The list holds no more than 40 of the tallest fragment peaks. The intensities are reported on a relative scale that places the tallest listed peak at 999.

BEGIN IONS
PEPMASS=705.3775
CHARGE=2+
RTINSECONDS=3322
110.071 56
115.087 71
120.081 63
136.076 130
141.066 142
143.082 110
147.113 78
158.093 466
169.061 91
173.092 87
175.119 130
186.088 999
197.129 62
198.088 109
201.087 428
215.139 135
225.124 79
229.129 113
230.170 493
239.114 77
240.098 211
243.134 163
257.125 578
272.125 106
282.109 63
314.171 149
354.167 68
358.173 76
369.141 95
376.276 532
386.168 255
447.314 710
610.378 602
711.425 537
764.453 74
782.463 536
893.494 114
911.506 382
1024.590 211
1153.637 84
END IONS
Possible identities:
- NAAELEATYAK(+229.16): very strong
Molecular formula: C59[13C]4H101N14[15N]O21; Calculated monoisotopic mass: 1408.7401 Da; Matched intensity: 92%; Protein's organism: Drosophila melanogaster; Precursor neutral mass: 1408.740 Da; Order taken from the database: N1-A2
Annotation: 115.087 int. AA-CO, 136.076 Imm-Y, 143.082 int. AA, 158.093 a2, 169.061 b2-NH3, 173.092 int. AT, 186.088 b2, 201.087 int. AE, 215.139 int. EL-CO, 225.124 int. EL-H2O, 229.129 a3, 230.170 cleaved tag, 239.114 b3-H2O, 240.098 b3-NH3, 243.134 int. EL, 257.125 b3, 272.125 int. AAE, 314.171 int. AEL, 358.173 a4, 369.141 b4-NH3, 376.276 y1, 386.168 b4, 447.314 y2, 610.378 y3, 711.425 y4, 764.453 y5-H2O, 782.463 y5, 893.494 y6-H2O, 911.506 y6, 1024.590 y7, 1153.637 y8

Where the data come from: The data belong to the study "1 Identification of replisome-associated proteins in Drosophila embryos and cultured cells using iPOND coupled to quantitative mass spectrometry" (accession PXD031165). Species: Drosophila melanogaster. Enzyme used for proteolysis: trypsin. Ions fragmented via HCD.